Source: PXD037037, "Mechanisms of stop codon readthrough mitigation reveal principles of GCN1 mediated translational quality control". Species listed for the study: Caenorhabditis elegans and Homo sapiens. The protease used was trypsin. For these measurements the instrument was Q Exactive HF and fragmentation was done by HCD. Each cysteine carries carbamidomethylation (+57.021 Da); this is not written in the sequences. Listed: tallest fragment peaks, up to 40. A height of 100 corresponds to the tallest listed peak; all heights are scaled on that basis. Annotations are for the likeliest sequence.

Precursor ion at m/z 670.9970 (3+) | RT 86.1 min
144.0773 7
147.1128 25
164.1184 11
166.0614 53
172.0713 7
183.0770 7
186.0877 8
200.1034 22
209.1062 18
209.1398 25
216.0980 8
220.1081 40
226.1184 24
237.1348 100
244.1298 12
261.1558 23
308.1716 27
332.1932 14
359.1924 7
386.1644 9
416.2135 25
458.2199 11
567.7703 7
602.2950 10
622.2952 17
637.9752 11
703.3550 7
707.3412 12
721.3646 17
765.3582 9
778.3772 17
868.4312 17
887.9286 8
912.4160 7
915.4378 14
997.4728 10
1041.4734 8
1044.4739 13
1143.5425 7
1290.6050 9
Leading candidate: not identified
Observed mass: 2009.969 Da